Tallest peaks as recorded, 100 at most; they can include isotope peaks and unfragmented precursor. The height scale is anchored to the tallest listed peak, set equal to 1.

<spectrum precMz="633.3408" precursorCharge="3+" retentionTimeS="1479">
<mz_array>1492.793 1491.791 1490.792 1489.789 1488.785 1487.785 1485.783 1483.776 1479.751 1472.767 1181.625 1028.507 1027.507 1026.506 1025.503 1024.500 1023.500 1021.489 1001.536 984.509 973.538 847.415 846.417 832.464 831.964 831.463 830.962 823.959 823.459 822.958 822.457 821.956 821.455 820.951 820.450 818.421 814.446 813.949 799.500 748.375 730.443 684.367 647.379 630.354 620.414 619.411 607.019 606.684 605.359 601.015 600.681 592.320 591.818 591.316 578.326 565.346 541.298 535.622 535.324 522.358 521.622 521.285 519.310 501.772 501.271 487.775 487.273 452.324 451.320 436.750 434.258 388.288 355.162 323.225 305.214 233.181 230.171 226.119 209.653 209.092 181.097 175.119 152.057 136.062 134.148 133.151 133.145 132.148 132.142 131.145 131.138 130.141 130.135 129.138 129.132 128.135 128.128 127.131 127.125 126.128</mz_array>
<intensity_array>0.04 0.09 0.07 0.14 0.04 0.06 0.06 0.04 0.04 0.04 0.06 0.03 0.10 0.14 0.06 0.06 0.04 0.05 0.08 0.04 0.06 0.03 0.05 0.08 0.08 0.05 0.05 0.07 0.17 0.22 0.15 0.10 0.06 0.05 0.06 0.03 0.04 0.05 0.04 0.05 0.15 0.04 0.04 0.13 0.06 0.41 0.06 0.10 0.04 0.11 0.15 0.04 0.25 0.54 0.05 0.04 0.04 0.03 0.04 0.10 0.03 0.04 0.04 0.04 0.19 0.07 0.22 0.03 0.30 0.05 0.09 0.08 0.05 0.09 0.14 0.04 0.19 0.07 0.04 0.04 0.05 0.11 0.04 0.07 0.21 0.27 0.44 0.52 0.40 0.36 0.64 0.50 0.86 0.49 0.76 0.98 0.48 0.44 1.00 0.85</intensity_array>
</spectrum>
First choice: [TMTpro]-EGRPQEPT[Phospho]PAK[TMTpro]
Probability correct: 0.99
Modifications: a TMTpro tag on the N-terminus, phosphorylation on T8 and a TMTpro tag on K11 | Formula: C67[13C]14H135N18[15N]4O27P | Theoretical neutral mass: 1896.9956 Da | Mass error: +2.6 ppm | Bond coverage: 7 of 10 | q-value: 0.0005 | From protein: Serine/arginine repetitive matrix protein 2 (Srrm2, Q8BTI8) | Residues: 2546-2556 | Neutral mass: 1897.001 Da
What each peak is: reporter 126.128 | reporter 127.125 | reporter 127.131 | reporter 128.128 | reporter 128.135 | reporter 129.132 | reporter 129.138 | reporter 130.135 | reporter 130.141 | reporter 131.138 | reporter 131.145 | reporter 132.142 | reporter 132.148 | reporter 133.145 | reporter 133.151 | reporter 134.148 | whole tag 305.214 | internal PQE 355.162 | b1 434.258 | b5++ 436.750 | y1 451.320 | y1 isotope 452.324 | b6++ 501.271 | b6++ isotope 501.772 | y2 522.358 | b8-H3PO4++ 591.316 | b8-H3PO4++ isotope 591.818 | b8-H3PO4++ 2nd isotope 592.320 | prec-H3PO4+++ 600.681 | prec-H3PO4+++ isotope 601.015 | y3 619.411 | y3 isotope 620.414 | b3-NH3 630.354 | b3 647.379 | y5-H3PO4 799.500 | a6 973.538 | b6-NH3 984.509 | b6 1001.536 | b8-H3PO4 1181.625

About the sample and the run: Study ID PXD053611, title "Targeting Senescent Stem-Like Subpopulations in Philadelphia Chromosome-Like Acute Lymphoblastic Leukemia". Organism: Mus musculus. Cells were lysed, digested, desalted and labelled with TMT16, then pooled. The pool was separated by high-pH HPLC into 40 fractions concatenated to 20. Phosphopeptides were enriched with TiO2 and analysed on a Q Exactive HF. Recorded for this sample: run type: fraction series; material: leukemia cells from xenograft; health: CRLF2-rearranged Ph-like B-cell acute lymphoblastic leukemia; treatment: ruxolitinib in vivo; extract: TiO2 phosphopeptide enrichment; mixed channels: ruxolitinib 0, 3, 7, 28, 56 days in two xenograft models; fraction: 18. The digesting enzyme was trypsin. Instrument used: Q Exactive HF. Fragmentation used: HCD.